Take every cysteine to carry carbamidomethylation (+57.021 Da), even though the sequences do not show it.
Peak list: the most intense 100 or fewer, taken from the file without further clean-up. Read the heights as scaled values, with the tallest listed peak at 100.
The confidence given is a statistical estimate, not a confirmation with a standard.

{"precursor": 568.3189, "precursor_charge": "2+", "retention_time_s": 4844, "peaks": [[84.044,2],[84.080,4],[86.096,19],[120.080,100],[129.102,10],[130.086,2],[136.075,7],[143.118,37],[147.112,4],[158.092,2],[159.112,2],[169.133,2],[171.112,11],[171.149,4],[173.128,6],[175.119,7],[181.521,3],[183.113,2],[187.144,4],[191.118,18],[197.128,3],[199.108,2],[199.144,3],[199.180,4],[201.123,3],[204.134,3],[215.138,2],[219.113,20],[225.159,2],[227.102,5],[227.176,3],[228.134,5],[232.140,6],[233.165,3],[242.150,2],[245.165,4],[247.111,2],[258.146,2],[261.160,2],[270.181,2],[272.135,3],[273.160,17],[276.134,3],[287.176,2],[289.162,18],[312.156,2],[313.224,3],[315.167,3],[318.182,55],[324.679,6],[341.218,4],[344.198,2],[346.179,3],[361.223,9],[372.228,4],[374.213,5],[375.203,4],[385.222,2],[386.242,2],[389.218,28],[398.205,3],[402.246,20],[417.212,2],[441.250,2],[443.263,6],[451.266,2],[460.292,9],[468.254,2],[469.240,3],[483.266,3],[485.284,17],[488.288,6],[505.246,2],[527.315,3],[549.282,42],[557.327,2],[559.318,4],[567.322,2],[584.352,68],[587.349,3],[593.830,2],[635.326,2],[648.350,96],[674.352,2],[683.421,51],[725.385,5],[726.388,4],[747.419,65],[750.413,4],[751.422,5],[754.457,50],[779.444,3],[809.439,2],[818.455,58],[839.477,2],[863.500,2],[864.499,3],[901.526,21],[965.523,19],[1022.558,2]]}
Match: GLFAVVM[+15.9949]IGGR (near certain)
Chemical formula: C51H86N14O13S
Precursor error: +1.1 ppm
Intensity explained: 82%
Organism: Pisum sativum
Order not shown by the fragments: G1-L2
Ions assigned: 175.12 [y1]; 232.14 [y2]; 289.16 [y3]; 402.25 [y4]; 549.28 [y5]; 648.35 [y6]; 324.68 [y6++]; 747.42 [y7]; 374.21 [y7++]; 818.46 [y8]; 965.52 [y9]; 483.27 [y9++]; 171.11 [b2]; 318.18 [b3]; 389.22 [b4]; 488.29 [b5]; 158.09 [y1-NH3]; 272.14 [y3-NH3]; 385.22 [y4-NH3]; 485.28 [y5-CH4SO]; 584.35 [y6-CH4SO]; 683.42 [y7-CH4SO]; 754.46 [y8-CH4SO]; 901.53 [y9-CH4SO]; 451.27 [y9-CH4SO++]; 143.12 [a2]; 361.22 [a4]; 460.29 [a5]; 559.32 [p-H2O++]; 171.15 [internal-VV-CO]; 191.12 [internal-FA-CO]; 199.14 [internal-VV]; 219.11 [internal-FA]; 228.13 [internal-IGG]; 233.17 [internal-LF-CO]; 247.11 [internal-VM[+15.9949]]; 261.16 [internal-LF]; 270.18 [internal-AVV]; 346.18 [internal-VVM[+15.9949]]; 86.10 [Imm-L/I]; 120.08 [Imm-F]

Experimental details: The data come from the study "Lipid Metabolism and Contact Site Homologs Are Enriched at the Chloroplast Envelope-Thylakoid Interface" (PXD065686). This sample is of Lathyrus oleraceus origin. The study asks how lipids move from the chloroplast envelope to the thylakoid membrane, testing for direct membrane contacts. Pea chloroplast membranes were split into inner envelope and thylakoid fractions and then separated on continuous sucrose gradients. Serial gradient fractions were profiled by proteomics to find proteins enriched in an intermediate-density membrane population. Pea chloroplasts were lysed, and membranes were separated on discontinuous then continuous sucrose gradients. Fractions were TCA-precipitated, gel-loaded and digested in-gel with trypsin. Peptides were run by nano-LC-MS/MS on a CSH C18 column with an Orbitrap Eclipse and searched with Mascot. Experimental condition: material: chloroplast membrane fraction; extract: sucrose gradient membrane fraction, in-gel tryptic digest. The proteins were cleaved with trypsin. Mass spectrometer: Orbitrap Eclipse.